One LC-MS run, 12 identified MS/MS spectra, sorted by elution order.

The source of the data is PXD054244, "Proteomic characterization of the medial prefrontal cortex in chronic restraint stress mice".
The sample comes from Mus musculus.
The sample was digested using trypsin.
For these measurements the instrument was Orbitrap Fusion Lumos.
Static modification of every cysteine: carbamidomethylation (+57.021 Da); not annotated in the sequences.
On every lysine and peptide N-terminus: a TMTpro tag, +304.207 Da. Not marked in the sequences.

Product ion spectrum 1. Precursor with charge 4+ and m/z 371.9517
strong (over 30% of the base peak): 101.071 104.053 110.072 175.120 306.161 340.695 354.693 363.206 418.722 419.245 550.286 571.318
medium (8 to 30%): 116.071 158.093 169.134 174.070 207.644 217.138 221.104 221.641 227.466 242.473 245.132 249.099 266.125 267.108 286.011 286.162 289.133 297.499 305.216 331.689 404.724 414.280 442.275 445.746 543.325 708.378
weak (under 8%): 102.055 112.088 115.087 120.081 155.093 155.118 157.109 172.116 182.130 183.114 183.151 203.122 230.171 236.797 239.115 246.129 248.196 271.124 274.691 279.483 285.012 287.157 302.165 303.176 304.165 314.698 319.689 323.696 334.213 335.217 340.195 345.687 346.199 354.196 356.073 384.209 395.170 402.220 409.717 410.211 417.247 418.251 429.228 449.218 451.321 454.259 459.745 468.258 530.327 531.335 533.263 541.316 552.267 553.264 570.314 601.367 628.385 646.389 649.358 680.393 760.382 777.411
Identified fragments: 175.120 y1 +R, 306.161 y2 +M, 419.245 y3 +L, 550.286 y4 +M, 649.358 y5 +V, 777.411 y6 +Q, 442.275 b1 +H, 221.641 b1^2+, 571.318 b2 +E, 286.162 b2^2+, 708.378 b3 +H, 354.693 b3^2+, 236.797 b3^3+, 418.722 b4^2+ +Q, 279.483 b4^3+, 468.258 b5^2+ +V, 157.109 y1-H2O, 158.093 y1-NH3, 289.133 y2-NH3, 402.220 y3-NH3, 533.263 y4-NH3, 760.382 y6-NH3, 345.687 b3-H2O^2+, 409.717 b4-H2O^2+, 410.211 b4-NH3^2+, 459.745 b5-NH3^2+, 414.280 a1, 543.325 a2, 217.138 internal ML-CO, 239.115 internal EH-CO, 245.132 internal ML, 249.099 internal EH-H2O, 266.125 internal HQ, 267.108 internal EH, 395.170 internal EHQ, 101.071 Q immonium, 102.055 E immonium, 104.053 M immonium, 110.072 H immonium, 112.088 R-NH3 immonium, 305.216 whole tag
Ranking: {"HEHQVMLMR": "99%"}

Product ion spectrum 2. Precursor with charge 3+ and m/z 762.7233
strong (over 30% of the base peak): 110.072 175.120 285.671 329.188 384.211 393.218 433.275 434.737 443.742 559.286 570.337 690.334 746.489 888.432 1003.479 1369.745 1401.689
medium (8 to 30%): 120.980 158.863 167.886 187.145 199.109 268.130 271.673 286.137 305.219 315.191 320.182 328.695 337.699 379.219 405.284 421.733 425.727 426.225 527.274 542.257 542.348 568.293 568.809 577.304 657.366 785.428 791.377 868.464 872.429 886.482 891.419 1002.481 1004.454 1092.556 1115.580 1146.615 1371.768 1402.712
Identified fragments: 175.120 y1 +R, 559.286 y5, 690.334 y6 +M, 791.377 y7 +T, 888.432 y8 +P, 1002.481 y9 +N, 433.275 b1 +Q, 570.337 b2 +H, 285.671 b2^2+, 657.366 b3 +S, 329.188 b3^2+, 785.428 b4 +Q, 393.218 b4^2+, 886.482 b5 +T, 443.742 b5^2+, 542.257 y5-NH3, 320.182 b3-H2O^2+, 384.211 b4-H2O^2+, 868.464 b5-H2O, 434.737 b5-H2O^2+, 527.274 b7-NH3^2+, 577.304 b8-H2O^2+, 405.284 a1, 542.348 a2, 199.109 internal TP, 110.072 H immonium, 305.219 whole tag
Ranking: {"QHSQTPSTLNPTMPASER": "99%"}

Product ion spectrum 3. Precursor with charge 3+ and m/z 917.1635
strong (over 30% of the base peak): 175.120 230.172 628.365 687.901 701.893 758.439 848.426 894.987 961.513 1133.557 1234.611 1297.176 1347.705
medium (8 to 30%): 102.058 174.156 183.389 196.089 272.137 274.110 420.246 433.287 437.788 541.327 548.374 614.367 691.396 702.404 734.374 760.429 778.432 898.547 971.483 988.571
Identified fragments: 175.120 y1 +R, 734.374 y7, 848.426 y8 +N, 961.513 y9 +I, 1133.557 y11 +GD, 1234.611 y12 +T, 1347.705 y13 +I, 433.287 b2^2+ +KQ, 541.327 b4^2+ +SE, 628.365 b6^2+ +SS, 701.893 b7^2+ +F, 758.439 b8^2+ +I, 894.987 b11^2+ +TGD, 272.137 y2-NH3
Ranking: {"KQSESSFITGDINSSASLNR": "99%"}

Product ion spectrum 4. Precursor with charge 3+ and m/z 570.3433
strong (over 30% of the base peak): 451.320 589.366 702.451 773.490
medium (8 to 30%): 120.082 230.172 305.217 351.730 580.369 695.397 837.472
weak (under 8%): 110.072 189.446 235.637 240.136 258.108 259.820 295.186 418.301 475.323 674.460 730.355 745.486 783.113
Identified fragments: 451.320 y1 +K, 580.369 y2 +E, 695.397 y3 +D, 837.472 y5 +AA, 418.301 b1 +L, 475.323 b2 +G, 589.366 b3 +N, 702.451 b4 +L, 773.490 b5 +A, 674.460 a4, 258.108 internal AAD, 305.217 whole tag
Ranking: {"LGNLAVAADEK": "99%"}

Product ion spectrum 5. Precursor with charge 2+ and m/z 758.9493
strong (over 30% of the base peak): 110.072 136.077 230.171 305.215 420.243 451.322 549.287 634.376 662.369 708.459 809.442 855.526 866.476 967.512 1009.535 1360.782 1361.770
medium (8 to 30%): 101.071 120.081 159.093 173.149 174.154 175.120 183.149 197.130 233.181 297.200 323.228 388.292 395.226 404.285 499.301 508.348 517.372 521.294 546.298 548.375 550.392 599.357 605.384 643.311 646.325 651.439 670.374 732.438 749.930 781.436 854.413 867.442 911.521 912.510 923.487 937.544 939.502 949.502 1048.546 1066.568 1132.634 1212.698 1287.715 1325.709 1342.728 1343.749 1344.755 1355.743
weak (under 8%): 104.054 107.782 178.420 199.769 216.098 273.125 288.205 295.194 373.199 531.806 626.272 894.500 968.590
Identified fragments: 451.322 y1 +K, 550.392 y2 +V, 651.439 y3 +T, 708.459 y4 +G, 855.526 y5 +F, 420.243 b1 +D, 549.287 b2 +E, 662.369 b3 +L, 809.442 b4 +F, 967.512 b6 +GT, 1066.568 b7 +V, 949.502 b6-H2O, 521.294 a2, 634.376 a3, 120.081 F immonium, 305.215 whole tag
Ranking: {"DELFGTVK": "99%"}

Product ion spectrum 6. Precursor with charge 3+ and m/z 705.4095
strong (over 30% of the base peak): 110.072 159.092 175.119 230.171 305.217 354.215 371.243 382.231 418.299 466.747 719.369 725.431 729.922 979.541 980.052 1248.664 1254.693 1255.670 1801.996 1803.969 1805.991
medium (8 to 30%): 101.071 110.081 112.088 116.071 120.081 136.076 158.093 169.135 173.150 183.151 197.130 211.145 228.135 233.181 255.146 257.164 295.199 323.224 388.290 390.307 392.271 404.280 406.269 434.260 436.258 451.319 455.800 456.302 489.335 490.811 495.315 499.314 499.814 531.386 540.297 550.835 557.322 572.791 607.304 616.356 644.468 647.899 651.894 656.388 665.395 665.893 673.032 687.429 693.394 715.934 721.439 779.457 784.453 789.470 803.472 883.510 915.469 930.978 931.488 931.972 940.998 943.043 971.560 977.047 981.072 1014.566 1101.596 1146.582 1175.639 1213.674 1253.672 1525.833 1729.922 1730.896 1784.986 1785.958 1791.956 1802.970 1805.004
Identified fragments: 175.119 y1 +R, 371.243 y3 +PV, 557.322 y4 +W, 656.388 y5 +V, 784.453 y6 +Q, 883.510 y7 +V, 1014.566 y8 +M, 1101.596 y9 +S, 1248.664 y10 +F, 434.260 b1 +E, 550.835 b4^2+ +KFS, 616.356 b5^2+ +M, 665.893 b6^2+ +V, 729.922 b7^2+ +Q, 779.457 b8^2+ +V, 158.093 y1-NH3, 257.164 y2-NH3, 354.215 y3-NH3, 540.297 y4-NH3, 406.269 a1, 101.071 Q immonium, 112.088 R-NH3 immonium, 120.081 F immonium, 159.092 W immonium, 305.217 whole tag
Ranking: {"EKFSMVQVWPVR": "99%"}

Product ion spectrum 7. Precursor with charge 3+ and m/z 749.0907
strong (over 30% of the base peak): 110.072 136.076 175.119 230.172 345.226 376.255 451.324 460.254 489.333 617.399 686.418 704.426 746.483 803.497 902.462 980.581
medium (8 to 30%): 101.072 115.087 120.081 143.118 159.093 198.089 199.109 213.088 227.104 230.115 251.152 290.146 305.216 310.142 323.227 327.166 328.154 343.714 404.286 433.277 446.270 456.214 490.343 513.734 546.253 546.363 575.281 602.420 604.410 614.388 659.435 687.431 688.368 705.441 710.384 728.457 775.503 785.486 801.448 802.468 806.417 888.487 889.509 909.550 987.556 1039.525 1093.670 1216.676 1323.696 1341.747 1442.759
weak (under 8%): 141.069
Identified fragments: 175.119 y1 +R, 290.146 y2 +D, 902.462 y8, 1039.525 y9 +H, 433.277 b1 +Q, 546.363 b2 +L, 659.435 b3 +L, 746.483 b4 +S, 909.550 b5 +Y, 980.581 b6 +A, 1093.670 b7 +L, 728.457 b4-H2O, 101.072 Q immonium, 110.072 H immonium, 136.076 Y immonium, 305.216 whole tag
Ranking: {"QLLSYALIHPATTLEDR": "99%"}

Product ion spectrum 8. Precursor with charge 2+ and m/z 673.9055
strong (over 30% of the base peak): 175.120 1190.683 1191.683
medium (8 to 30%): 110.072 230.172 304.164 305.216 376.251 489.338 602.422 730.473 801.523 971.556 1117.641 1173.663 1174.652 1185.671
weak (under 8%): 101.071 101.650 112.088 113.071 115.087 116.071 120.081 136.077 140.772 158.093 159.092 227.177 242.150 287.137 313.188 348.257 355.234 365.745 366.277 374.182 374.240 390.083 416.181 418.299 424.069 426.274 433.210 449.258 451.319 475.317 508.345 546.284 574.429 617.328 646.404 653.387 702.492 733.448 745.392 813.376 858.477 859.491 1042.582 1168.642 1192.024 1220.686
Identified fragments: 175.120 y1 +R, 304.164 y2 +E, 433.210 y3 +E, 546.284 y4 +L, 617.328 y5 +A, 745.392 y6 +Q, 858.477 y7 +L, 971.556 y8 +L, 376.251 b1 +A, 489.338 b2 +L, 602.422 b3 +L, 730.473 b4 +Q, 801.523 b5 +A, 158.093 y1-NH3, 287.137 y2-NH3, 416.181 y3-NH3, 348.257 a1, 574.429 a3, 702.492 a4, 313.188 internal LQA, 355.234 internal LLQ, 426.274 internal LLQA, 101.071 Q immonium, 112.088 R-NH3 immonium, 305.216 whole tag
Ranking: {"ALLQALEER": "99%"}

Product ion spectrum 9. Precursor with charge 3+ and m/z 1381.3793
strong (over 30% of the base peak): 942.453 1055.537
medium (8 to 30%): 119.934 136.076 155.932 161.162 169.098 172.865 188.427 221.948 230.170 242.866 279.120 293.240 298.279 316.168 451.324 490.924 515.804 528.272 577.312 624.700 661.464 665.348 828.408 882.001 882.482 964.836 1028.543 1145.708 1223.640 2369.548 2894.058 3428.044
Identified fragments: 451.324 y1 +K, 661.464 y3 +PL, 1145.708 y8, 882.001 y15^2+, 665.348 b4, 828.408 b5 +Y, 942.453 b6 +N, 1055.537 b7 +L, 1223.640 b9 +PA, 169.098 internal PA, 279.120 internal FM, 316.168 internal PAF, 136.076 Y immonium
Ranking: {"SGSEYNLPAFMSLYSPTETPSGSSTTPSSGRPLK": "90%"}

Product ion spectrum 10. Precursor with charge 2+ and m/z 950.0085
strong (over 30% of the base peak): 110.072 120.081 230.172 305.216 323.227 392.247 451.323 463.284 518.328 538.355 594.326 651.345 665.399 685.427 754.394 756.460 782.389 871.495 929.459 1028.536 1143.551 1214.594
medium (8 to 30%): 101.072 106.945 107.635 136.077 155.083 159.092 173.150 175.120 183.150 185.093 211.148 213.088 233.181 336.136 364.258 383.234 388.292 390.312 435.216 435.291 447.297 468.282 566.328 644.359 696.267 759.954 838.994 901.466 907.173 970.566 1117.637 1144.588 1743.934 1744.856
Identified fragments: 451.323 y1 +K, 538.355 y2 +S, 685.427 y3 +F, 756.460 y4 +A, 871.495 y5 +D, 970.566 y6 +V, 1117.637 y7 +F, 754.394 y11^2+, 392.247 b1 +S, 463.284 b2 +A, 594.326 b3 +M, 651.345 b4 +G, 782.389 b5 +M, 929.459 b6 +F, 1028.536 b7 +V, 1143.551 b8 +D, 1214.594 b9 +A, 364.258 a1, 435.291 a2, 566.328 a3, 901.466 a6, 120.081 F immonium, 305.216 whole tag
Ranking: {"SAMGMFVDAFSK": "99%"}

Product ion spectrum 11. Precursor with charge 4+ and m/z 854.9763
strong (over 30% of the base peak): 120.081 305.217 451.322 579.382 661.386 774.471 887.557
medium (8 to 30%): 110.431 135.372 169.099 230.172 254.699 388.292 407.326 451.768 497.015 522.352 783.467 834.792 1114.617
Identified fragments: 451.322 y1 +K, 522.352 y2 +A, 579.382 y3 +G, 783.467 y5 +GF, 1114.617 y8 +PAY, 661.386 b4, 774.471 b5 +I, 887.557 b6 +I, 169.099 internal PA, 120.081 F immonium, 305.217 whole tag
Ranking: {"AVGEIIQDYDSDKLFPAYGFGAK": "90%"}

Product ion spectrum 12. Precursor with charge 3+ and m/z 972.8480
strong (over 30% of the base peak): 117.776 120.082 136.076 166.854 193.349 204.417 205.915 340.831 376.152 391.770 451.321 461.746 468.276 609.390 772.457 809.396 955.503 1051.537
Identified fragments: 451.321 y1 +K, 609.390 y3 +SA, 772.457 y4 +Y, 468.276 b1 +Y, 809.396 b4 +PED, 1051.537 b6 +LE, 120.082 F immonium, 136.076 Y immonium
Ranking: {"YPEDLEFVYETVQNIYSAK": "90%"}